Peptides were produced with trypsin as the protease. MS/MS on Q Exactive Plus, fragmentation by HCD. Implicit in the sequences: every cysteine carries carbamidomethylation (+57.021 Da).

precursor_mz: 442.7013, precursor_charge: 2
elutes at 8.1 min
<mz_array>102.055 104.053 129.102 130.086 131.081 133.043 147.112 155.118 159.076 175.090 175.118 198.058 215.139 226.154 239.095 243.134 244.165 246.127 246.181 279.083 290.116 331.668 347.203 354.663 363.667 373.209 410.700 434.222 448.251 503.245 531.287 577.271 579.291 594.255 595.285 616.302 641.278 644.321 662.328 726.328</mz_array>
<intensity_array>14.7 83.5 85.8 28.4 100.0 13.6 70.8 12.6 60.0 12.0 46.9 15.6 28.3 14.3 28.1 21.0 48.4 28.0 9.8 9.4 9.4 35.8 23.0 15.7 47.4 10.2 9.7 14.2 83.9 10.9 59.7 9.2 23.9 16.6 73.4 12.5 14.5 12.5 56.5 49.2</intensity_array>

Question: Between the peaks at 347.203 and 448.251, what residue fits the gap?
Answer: Delta = 101.048; match: threonine (T) (residue mass 101.048).

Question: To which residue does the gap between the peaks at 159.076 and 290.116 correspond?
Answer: A difference of 131.040 is observed; it matches methionine (M), residue mass 131.040.

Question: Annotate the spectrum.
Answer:
175.118 y1+ +R
347.203 y3+ +TA
448.251 y4+ +T
595.285 y5+ +M[+15.9949]
726.328 y6+ +M
363.667 y6++
159.076 b2+ +SA
290.116 b3+ +M
531.287 y5-CH4SO+
577.271 y5-H2O+
662.328 y6-CH4SO+
331.668 y6-CH4SO++
354.663 y6-H2O++
131.081 a2+
410.700 parent-CH4SO++
279.083 int. MM[+15.9949]
104.053 immonium M

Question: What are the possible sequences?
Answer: SAMM[+15.9949]TTAR
ID confidence: fairly confident

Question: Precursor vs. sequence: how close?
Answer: The calculated value is m/z 442.7019, and the resulting error is -1.3 ppm.

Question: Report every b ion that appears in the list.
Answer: b2 and b3.

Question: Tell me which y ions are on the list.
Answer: y1, y3, y4, y5 and y6.